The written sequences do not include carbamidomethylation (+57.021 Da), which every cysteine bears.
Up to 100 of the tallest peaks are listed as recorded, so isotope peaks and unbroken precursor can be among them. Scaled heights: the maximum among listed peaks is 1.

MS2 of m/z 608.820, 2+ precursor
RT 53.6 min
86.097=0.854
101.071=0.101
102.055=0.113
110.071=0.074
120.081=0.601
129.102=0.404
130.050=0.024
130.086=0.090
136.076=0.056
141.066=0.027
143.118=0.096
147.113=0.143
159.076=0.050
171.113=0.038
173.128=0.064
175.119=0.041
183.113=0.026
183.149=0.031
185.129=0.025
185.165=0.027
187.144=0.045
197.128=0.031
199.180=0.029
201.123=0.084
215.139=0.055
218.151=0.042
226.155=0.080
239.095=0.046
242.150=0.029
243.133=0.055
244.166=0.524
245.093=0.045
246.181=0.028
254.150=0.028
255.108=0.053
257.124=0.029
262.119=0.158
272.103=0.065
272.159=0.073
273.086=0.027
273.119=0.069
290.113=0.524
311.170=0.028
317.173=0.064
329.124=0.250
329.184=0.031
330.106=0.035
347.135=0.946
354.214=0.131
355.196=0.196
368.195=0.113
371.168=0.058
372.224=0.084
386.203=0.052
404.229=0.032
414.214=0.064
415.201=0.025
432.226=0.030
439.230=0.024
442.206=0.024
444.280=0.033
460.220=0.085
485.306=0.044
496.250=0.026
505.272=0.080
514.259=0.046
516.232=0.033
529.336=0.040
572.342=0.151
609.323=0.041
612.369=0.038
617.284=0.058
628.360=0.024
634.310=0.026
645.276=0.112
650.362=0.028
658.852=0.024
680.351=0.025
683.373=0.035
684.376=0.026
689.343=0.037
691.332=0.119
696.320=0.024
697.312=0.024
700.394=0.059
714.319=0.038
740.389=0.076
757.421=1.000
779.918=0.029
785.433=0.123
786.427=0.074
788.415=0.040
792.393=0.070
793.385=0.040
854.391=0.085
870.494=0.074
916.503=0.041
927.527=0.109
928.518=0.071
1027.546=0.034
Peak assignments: 147.113 [y1], 244.166 [y2], 372.224 [y3], 485.306 [y4], 572.342 [y5], 700.394 [y6], 757.421 [y7], 927.527 [y9], 290.113 [b2], 347.135 [b3], 460.220 [b4], 129.102 [y1-H2O], 130.086 [y1-NH3], 226.155 [y2-H2O], 354.214 [y3-H2O], 355.196 [y3-NH3], 683.373 [y6-NH3], 740.389 [y7-NH3], 272.103 [b2-H2O], 273.086 [b2-NH3], 329.124 [b3-H2O], 330.106 [b3-NH3], 442.206 [b4-H2O], 714.319 [b7-H2O], 262.119 [a2], 432.226 [a4], 143.118 [internal GI-CO], 171.113 [internal GI], 173.128 [internal SI-CO], 183.113 [internal SI-H2O], 201.123 [internal SI], 242.150 [internal IQ], 255.108 [internal GQS-H2O], 273.119 [internal GQS], 311.170 [internal QSI-H2O], 329.184 [internal QSI], 386.203 [internal IGQS], 86.097 [immonium L/I], 101.071 [immonium Q], 120.081 [immonium F], 684.376 [y6-NH3+i]
Rank 1: [Formyl]-NFGIGQSIQPK [0.75]
Precursor neutral mass: 1215.625 Da

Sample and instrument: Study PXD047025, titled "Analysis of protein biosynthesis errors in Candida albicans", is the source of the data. This sample is of Candida albicans origin. Sample conditions: strain: T0; genotype: wild type; material: cells; medium: YPD; time: exponential phase (OD 1.0-1.5). Protein cleavage by trypsin. The instrument in this experiment was Q Exactive.